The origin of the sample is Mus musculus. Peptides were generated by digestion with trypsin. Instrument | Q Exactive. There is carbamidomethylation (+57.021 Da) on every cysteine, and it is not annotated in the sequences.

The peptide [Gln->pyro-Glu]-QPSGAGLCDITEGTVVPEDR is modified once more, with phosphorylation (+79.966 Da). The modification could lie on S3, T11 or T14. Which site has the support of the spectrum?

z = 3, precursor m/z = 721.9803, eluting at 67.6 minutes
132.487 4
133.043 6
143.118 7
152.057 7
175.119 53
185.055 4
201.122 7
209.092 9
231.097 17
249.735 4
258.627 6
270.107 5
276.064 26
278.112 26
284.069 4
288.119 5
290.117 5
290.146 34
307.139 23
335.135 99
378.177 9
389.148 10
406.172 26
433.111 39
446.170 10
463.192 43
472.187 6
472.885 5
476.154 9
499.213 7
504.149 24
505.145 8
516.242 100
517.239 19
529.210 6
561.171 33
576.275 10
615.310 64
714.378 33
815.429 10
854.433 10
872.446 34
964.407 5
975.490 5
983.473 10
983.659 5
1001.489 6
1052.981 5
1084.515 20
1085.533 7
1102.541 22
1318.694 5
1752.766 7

Ion(s) b(4) at 433.111, b(5) at 504.149 and b(6) at 561.171: match for S3, no match for T11. Ion evidence (b(4) at 433.111, b(6) at 561.171 and y(8) at 872.446) fits S3, not T14. Position of the modification: S3. Written out: [Gln->pyro-Glu]-QPS[Phospho]GAGLCDITEGTVVPEDR.

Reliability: 99%
Fragment assignments: 133.043 = C(cam) immonium, 175.119 = y(1), 201.122 = internal TV, 209.092 = b(2), 231.097 = internal TE, 258.627 = y(4)^2, 270.107 = internal TEG-H2O, 276.064 = internal CD, 278.112 = b(3)-H3PO4, 288.119 = internal TEG, 290.146 = y(2), 335.135 = b(4)-H3PO4, 389.148 = internal LCD, 406.172 = b(5)-H3PO4, 433.111 = b(4), 446.170 = internal GLCD, 463.192 = b(6)-H3PO4, 476.154 = a(5), 499.213 = y(4)-NH3, 504.149 = b(5), 516.242 = y(4), 561.171 = b(6), 576.275 = b(7)-H3PO4, 615.310 = y(5), 714.378 = y(6), 815.429 = y(7), 854.433 = y(8)-H2O, 872.446 = y(8), 983.473 = y(9)-H2O, 1001.489 = y(9), 1102.541 = y(10)